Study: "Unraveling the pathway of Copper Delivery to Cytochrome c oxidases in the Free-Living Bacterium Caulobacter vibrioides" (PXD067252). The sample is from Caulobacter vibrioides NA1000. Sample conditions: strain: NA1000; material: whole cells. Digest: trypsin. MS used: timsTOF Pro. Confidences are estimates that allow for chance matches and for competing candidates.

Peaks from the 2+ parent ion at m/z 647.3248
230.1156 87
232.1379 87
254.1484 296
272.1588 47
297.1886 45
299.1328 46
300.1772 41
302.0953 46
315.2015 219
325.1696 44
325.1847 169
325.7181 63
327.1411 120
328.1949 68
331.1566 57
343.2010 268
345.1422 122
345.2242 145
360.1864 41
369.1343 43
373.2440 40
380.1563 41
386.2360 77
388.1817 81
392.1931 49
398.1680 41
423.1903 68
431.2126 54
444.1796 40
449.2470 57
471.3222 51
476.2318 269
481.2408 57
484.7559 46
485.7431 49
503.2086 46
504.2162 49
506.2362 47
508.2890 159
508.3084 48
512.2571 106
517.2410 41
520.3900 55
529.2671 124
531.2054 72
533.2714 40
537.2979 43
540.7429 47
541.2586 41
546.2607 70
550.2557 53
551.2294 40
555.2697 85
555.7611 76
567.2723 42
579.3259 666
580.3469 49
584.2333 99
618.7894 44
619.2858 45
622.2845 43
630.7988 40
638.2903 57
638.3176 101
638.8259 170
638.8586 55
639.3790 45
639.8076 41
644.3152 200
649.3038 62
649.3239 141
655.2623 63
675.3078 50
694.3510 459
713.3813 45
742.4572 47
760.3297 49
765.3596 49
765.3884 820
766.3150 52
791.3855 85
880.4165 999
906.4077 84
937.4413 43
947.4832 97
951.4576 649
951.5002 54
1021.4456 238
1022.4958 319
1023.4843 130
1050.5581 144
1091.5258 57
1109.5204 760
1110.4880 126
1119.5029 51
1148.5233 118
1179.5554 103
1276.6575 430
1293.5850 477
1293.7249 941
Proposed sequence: IASAADADAYLGR
Est. probability: 0.99
Not ruled out: none in contention
Bond coverage: 10 of 12; From protein: DUF885 domain-containing protein (CCNA_03148, A0A0H3CAV8); Location: 156-168; Precursor neutral mass: 1292.635 Da; Stretches of unproven order: I1-A2, G12-R13
Interpreted peaks:
y2 +GR	232.1379
y3 +L	345.2242
y4 +Y	508.2890
y5 +A	579.3259
y6 +D	694.3510
y7 +A	765.3884
y8 +D	880.4165
y9 +A	951.4576
y9²⁺	476.2318
y10 +A	1022.4958
y11 +S	1109.5204
y11²⁺	555.2697
b3 +IAS	272.1588
b4 +A	343.2010
b6 +AD	529.2671
y3-NH3	328.1949
y11-H2O	1091.5258
y11-H2O²⁺	546.2607
b3-H2O	254.1484
b4-H2O	325.1847
a4	315.2015
precursor-H2O²⁺	638.3176
internal ASA	230.1156
internal SAAD	345.1422